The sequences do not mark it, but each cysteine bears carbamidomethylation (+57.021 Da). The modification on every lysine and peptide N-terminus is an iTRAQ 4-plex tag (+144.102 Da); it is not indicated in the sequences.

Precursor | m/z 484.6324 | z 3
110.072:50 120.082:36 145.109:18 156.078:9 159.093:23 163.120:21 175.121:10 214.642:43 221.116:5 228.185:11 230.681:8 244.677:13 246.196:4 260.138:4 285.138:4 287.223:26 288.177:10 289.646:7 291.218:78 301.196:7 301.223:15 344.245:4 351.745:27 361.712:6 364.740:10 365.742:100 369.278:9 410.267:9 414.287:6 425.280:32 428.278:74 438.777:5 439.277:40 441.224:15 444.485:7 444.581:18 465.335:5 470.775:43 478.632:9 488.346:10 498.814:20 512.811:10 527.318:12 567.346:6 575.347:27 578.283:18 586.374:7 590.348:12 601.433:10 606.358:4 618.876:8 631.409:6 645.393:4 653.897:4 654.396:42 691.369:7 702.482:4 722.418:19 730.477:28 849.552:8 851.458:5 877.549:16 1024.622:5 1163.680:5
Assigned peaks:
291.218  y1
428.278  y2
214.642  y2²⁺
575.347  y3
288.177  y3²⁺
722.418  y4
361.712  y4²⁺
851.458  y5
618.876  y7²⁺
488.346  b2
244.677  b2²⁺
601.433  b3
301.223  b3²⁺
730.477  b4
365.742  b4²⁺
877.549  b5
439.277  b5²⁺
1024.622  b6
512.811  b6²⁺
410.267  y2-H2O
702.482  a4
849.552  a5
478.632  parent-H2O³⁺
285.138  int(FH)
110.072  Imm-H
120.082  Imm-F
145.109  tag ion
Suggested sequence: AKLEFFHK (90%)
Modified residues: only the fixed ones; Elemental formula: C62[13C]9H110N15[15N]3O14; Mass error: +6.3 ppm; Bond coverage: 7 of 7; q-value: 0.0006; From protein: Inhibitor of nuclear factor kappa-B kinase subunit alpha (CHUK, O15111); Species: Homo sapiens; Stretches of unproven order: none

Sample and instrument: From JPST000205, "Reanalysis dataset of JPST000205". The biological source of the sample is Homo sapiens. Sample conditions: strain: HCT116; material: cells; health: colorectal cancer; itraq mix: metastatic clone (116, 117) vs non-metastatic parent clone (114, 115). Digestion: trypsin. Which instrument? LTQ Orbitrap Velos.